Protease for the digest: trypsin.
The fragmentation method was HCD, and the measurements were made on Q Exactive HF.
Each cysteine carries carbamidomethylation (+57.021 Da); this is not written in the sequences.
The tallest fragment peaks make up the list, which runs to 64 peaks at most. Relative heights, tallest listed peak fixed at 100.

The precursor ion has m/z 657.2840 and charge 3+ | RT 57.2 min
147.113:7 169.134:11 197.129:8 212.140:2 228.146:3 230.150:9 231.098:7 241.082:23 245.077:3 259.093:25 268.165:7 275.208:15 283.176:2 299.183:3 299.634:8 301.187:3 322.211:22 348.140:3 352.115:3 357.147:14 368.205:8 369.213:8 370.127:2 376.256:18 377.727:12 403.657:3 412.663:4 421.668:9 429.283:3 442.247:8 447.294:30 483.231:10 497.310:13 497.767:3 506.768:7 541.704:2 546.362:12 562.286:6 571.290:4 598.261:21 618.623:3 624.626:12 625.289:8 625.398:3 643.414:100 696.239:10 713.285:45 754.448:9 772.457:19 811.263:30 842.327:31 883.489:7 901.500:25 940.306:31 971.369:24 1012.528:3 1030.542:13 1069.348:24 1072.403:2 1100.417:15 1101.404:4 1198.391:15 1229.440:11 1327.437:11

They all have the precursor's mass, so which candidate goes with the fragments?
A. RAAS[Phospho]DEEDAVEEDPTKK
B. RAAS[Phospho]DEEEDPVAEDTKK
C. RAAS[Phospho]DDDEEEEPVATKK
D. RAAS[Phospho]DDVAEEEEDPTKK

The peptide is RAAS[Phospho]DDDEEEEPVATKK (C). The counts of b and y ions that match are 5 for A, 5 for B, 18 for C and 6 for D.

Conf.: almost certain, 99%
Fragment assignments: 147.113 y1 | 169.134 internal-PV-CO | 197.129 internal-PV | 212.140 internal-TK-H2O | 228.146 b2 | 230.150 internal-TK | 231.098 internal-EE-CO | 241.082 internal-EE-H2O | 245.077 internal-DE | 259.093 internal-EE | 268.165 internal-PVA | 275.208 y2 | 283.176 internal-ATK-H2O | 299.183 b3 | 299.634 b6-H3PO4++ | 301.187 internal-ATK | 322.211 y6++ | 357.147 b7-H3PO4++ | 368.205 b4-H3PO4 | 369.213 internal-PVAT | 376.256 y3 | 377.727 y7-H2O++ | 421.668 b8-H3PO4++ | 429.283 y4-H2O | 442.247 y8-H2O++ | 447.294 y4 | 483.231 b5-H3PO4 | 497.310 internal-PVATK | 506.768 y9-H2O++ | 546.362 y5 | 571.290 y10-H2O++ | 598.261 b6-H3PO4 | 624.626 prec-H3PO4+++ | 625.398 y6-H2O | 643.414 y6 | 696.239 b6 | 713.285 b7-H3PO4 | 754.448 y7-H2O | 772.457 y7 | 811.263 b7 | 842.327 b8-H3PO4 | 883.489 y8-H2O | 901.500 y8 | 940.306 b8 | 971.369 b9-H3PO4 | 1012.528 y9-H2O | 1030.542 y9 | 1069.348 b9 | 1100.417 b10-H3PO4 | 1198.391 b10 | 1327.437 b11